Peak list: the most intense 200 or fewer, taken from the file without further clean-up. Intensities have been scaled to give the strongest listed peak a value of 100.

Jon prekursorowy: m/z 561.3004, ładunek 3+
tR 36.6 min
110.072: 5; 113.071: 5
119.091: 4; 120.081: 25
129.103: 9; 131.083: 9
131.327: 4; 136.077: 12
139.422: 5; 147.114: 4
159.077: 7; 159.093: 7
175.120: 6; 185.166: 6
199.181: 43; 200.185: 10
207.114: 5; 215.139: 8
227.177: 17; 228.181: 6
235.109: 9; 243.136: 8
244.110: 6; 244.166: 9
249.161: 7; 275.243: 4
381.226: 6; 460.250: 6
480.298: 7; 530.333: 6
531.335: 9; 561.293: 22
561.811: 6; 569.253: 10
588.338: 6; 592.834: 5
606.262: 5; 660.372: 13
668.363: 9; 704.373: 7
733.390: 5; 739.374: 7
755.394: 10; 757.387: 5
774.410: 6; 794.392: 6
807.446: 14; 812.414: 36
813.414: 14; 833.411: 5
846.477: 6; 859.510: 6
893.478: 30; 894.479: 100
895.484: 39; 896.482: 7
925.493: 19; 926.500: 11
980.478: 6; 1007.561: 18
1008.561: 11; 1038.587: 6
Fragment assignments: 147.114 y1 | 244.166 y2 | 381.226 y3 | 480.298 y4 | 668.363 y6 | 755.394 y7 | 812.414 y8 | 925.493 y9 | 1038.587 y10 | 159.077 b2 | 757.387 b7 | 129.103 y1-H2O | 794.392 y8-H2O | 739.374 b7-H2O | 131.083 a2 | 110.072 immonium H | 159.093 immonium W | 813.414 y8 iso1 | 926.500 y9 iso1
Best match: GTGWLEILGSGMVHPK
Conf.: confident
Other possibilities: none found
PTMs: none
Molecular formula: C76H120N20O21S
Backbone bonds with an ion: 10 of 15
Protein: Phenylalanine--tRNA ligase alpha subunit (pheS, A0A8S0WVZ3)
Residues: 280-295
Taxon: Acididesulfobacillus acetoxydans
Precursor neutral mass: 1680.879 Da

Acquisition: The biological material was derived from Acididesulfobacillus acetoxydans. Conditions of this sample: strain: DSM 29876; material: cells; medium: anoxic basal medium with glycerol and yeast extract; time: mid-exponential phase; treatment: nitrate as electron acceptor (20 mM nitrate). Peptides were generated by digestion with trypsin. How were the spectra acquired? On Orbitrap Exploris 480, using HCD.